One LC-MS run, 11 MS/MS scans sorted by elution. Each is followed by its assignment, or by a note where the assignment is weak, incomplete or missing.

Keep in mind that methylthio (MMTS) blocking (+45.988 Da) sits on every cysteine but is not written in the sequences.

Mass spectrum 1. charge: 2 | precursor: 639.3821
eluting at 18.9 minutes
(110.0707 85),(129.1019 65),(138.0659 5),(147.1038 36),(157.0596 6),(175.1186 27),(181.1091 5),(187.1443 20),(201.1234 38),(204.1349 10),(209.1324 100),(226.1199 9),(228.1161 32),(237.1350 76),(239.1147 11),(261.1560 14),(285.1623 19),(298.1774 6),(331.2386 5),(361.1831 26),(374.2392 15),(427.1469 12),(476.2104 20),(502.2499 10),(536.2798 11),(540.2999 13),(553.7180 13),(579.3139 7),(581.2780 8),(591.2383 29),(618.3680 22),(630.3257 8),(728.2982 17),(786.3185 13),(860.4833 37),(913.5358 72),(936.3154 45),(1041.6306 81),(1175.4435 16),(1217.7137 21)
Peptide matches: {"HVKPVTLELGGK": 0.90}
Mods: none
Calculated monoisotopic mass: 1276.7503 Da
Bonds covered: 5 of 11
Fragment matches:
y2	204.1349
y3	261.1560
y4	374.2392
y9	913.5358
y10	1041.6306
b2	237.1350
y1-H2O	129.1019
int PVT	298.1774
int PVTLE	540.2999
immonium H	110.0707

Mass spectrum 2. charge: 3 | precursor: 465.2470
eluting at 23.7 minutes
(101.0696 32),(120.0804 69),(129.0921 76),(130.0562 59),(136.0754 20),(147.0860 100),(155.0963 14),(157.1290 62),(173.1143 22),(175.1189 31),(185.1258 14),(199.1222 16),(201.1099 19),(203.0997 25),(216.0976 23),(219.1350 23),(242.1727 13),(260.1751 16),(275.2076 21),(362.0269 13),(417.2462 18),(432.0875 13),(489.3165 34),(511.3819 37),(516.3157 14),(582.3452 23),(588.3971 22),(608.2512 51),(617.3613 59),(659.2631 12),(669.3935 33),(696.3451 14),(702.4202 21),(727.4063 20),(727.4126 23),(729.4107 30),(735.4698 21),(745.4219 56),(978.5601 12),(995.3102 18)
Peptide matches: {"TNAENEFVTIKK": 0.50}
Fragment matches:
y2	275.2076
y6	735.4698
y8	978.5601
b2	216.0976
b6	659.2631
immonium F	120.0804

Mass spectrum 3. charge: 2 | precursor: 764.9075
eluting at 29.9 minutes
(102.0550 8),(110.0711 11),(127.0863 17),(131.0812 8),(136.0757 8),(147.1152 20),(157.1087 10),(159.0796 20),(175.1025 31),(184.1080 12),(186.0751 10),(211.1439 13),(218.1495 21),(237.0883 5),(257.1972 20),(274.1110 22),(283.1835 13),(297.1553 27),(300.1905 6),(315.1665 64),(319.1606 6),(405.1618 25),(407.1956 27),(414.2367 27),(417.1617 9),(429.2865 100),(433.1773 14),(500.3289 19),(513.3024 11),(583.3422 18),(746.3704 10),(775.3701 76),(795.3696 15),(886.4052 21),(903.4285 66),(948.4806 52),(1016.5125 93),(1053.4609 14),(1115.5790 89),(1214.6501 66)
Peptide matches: {"NSIVVLQGGEQTQR": 0.90}
Mods: none
Calculated monoisotopic mass: 1527.8005 Da
Bonds covered: 5 of 13
Fragment matches:
y7	775.3701
y8	903.4285
y9	1016.5125
y10	1115.5790
y11	1214.6501
b3	315.1665
b4	414.2367
b5	513.3024
y1-H2O	157.1087
y8-NH3	886.4052
b3-H2O	297.1553
int SIV	300.1905
immonium E	102.0550

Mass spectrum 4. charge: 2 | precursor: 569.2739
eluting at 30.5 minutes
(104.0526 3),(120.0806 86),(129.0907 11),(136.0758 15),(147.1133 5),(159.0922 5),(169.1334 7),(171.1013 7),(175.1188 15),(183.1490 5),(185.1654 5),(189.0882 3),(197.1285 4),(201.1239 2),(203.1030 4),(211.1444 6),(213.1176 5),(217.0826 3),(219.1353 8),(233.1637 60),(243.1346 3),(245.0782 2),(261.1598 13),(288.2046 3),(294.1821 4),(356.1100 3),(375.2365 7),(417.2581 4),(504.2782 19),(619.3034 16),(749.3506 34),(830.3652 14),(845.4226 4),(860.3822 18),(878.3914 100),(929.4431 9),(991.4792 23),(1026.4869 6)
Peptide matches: {"FLEEDESIR": 0.95}
Mods: none
Calculated monoisotopic mass: 1136.5350 Da
Bonds covered: 6 of 8
Fragment matches:
y1	175.1188
y2	288.2046
y3	375.2365
y4	504.2782
y5	619.3034
b2	261.1598
a2	233.1637
int ES-CO	189.0882
int SI	201.1239
int ES	217.0826
int LE	243.1346
int ED	245.0782
immonium F	120.0806

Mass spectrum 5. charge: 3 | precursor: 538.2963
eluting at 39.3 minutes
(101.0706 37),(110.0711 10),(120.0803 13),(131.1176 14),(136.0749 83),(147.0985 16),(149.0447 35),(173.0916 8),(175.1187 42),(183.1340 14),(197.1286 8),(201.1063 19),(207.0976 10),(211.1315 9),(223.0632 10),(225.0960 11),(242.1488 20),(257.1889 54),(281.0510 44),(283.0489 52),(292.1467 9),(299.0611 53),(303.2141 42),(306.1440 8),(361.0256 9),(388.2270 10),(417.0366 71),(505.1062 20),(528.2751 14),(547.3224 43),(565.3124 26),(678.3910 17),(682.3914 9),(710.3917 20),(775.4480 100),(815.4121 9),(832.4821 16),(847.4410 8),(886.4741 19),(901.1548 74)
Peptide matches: {"KYAALYQPLFDKR": 0.85}
Mods: none
Calculated monoisotopic mass: 1611.8773 Da
Bonds covered: 7 of 12
Fragment matches:
y1	175.1187
y2	303.2141
y4	565.3124
y5	678.3910
y6	775.4480
y6++	388.2270
b5	547.3224
b6	710.3917
y7-NH3	886.4741
a6	682.3914
int YAA	306.1440
immonium Q	101.0706
immonium F	120.0803
immonium Y	136.0749

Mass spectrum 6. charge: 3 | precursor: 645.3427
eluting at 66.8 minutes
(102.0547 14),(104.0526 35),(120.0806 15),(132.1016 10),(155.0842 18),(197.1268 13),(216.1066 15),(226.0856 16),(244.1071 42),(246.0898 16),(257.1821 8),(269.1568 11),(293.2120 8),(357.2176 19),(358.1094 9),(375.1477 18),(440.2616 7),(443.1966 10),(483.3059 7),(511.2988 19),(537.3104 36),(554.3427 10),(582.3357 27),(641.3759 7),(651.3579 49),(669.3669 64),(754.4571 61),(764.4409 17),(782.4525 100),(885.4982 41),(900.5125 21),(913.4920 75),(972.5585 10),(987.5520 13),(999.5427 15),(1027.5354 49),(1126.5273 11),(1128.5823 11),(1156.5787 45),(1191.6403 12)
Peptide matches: {"DNHLLGTFDLTGIPPAPR": 0.40}
Fragment matches:
y4	440.2616
y5	537.3104
y5++	269.1568
immonium F	120.0806

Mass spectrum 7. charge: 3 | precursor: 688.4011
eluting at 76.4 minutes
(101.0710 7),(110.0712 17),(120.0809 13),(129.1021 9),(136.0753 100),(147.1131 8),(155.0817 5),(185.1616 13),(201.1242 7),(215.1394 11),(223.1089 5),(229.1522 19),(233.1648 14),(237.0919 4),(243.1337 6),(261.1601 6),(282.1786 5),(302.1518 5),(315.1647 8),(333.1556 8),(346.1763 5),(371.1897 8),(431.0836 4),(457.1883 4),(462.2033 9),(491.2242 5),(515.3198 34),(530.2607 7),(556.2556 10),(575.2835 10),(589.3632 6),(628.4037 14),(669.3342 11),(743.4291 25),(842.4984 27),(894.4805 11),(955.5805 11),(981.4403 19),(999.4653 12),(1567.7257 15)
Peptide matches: {"IFSPHVVNLTLVDLPGITK": 0.90}
Mods: none
Calculated monoisotopic mass: 2062.1827 Da
Bonds covered: 8 of 18
Fragment matches:
y1	147.1131
y5	515.3198
y6	628.4037
y7	743.4291
y8	842.4984
y9	955.5805
b2	261.1601
b8	894.4805
y1-H2O	129.1021
y4-NH3++	201.1242
a2	233.1648
immonium H	110.0712
immonium F	120.0809

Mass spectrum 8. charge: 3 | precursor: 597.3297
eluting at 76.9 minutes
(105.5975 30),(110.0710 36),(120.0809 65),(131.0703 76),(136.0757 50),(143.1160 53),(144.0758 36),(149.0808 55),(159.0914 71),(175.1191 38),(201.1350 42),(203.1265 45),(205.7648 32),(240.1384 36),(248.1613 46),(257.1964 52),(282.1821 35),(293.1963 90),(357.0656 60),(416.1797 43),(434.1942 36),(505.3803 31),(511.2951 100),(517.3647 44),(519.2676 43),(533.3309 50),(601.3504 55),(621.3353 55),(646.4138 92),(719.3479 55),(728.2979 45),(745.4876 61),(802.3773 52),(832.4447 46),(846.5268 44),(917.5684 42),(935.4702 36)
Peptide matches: {"ISVMGGEQAATVLATITK": 0.90}
Mods: none
Calculated monoisotopic mass: 1788.9655 Da
Bonds covered: 7 of 17
Fragment matches:
y2	248.1613
y5	533.3309
y6	646.4138
y7	745.4876
y8	846.5268
y9	917.5684
b8	802.3773
b3-H2O	282.1821

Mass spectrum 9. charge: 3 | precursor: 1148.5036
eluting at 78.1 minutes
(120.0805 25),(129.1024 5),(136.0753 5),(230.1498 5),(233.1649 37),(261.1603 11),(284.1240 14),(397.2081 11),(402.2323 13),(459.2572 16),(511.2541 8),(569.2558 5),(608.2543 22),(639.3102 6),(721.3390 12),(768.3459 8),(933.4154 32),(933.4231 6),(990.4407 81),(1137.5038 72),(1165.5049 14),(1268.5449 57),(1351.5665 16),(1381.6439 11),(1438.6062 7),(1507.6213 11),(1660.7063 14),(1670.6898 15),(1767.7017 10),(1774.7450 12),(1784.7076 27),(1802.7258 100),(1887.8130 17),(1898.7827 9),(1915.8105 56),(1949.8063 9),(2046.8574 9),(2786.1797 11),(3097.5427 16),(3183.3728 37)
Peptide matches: {"LFPGELNQEEMHGESSYNIMFGPDICGPGTK": 0.90}
Mods: only the fixed ones
Calculated monoisotopic mass: 3442.4978 Da
Bonds covered: 10 of 30
Fragment matches:
y4	402.2323
y5	459.2572
y6	608.2543
y7	721.3390
y9	933.4154
y10	990.4407
y11	1137.5038
y11++	569.2558
y12	1268.5449
y13	1381.6439
y29	3183.3728
b2	261.1603
y1-H2O	129.1024
y2-H2O	230.1498
a2	233.1649
int PGE	284.1240
int PGEL	397.2081
int PGELN	511.2541
int PGELNQ	639.3102
immonium F	120.0805
immonium Y	136.0753

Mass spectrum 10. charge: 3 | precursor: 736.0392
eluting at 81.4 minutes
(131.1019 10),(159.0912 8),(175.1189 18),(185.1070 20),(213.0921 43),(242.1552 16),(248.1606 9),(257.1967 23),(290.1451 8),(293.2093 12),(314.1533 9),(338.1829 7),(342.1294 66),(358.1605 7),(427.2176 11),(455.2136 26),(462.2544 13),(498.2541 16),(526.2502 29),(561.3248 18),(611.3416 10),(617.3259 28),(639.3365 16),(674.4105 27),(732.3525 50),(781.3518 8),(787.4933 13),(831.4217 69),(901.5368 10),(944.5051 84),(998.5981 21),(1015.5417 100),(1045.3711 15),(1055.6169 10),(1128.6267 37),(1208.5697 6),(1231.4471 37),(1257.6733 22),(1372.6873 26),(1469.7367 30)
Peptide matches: {"KIWCFGPDGTGPNLLVDVTK": 0.90}
Mods: only the fixed ones
Calculated monoisotopic mass: 2205.0962 Da
Bonds covered: 9 of 19
Fragment matches:
y2	248.1606
y4	462.2544
y5	561.3248
y6	674.4105
y7	787.4933
y8	901.5368
y9	998.5981
y10	1055.6169
b6	781.3518
immonium W	159.0912

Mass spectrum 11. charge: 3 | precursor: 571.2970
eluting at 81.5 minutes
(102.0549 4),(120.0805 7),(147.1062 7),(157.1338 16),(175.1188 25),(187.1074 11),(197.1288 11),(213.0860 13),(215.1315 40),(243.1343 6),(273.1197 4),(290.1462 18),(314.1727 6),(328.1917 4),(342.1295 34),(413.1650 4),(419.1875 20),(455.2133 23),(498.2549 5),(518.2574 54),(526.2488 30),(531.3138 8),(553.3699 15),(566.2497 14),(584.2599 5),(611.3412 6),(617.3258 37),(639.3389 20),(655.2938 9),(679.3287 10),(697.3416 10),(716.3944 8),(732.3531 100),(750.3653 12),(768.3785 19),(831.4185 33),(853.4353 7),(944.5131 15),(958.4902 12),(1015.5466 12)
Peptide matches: {"ELPDELALVDVVEDR": 0.99}
Mods: none
Calculated monoisotopic mass: 1710.8676 Da
Bonds covered: 12 of 14
Fragment matches:
y1	175.1188
y2	290.1462
y3	419.1875
y4	518.2574
y5	617.3258
y6	732.3531
y7	831.4185
y8	944.5131
y9	1015.5466
b2	243.1343
b4	455.2133
b5	584.2599
b6	697.3416
b7	768.3785
y2-NH3	273.1197
b5-H2O	566.2497
b6-H2O	679.3287
b7-H2O	750.3653
a1	102.0549
int PD	213.0860
int ELA	314.1727
int PDE	342.1295
int PDELA	526.2488
int PDELAL	639.3389

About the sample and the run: Sample origin: Acipenser baerii. Digestion enzyme: trypsin. Instrument: Orbitrap Exploris 480.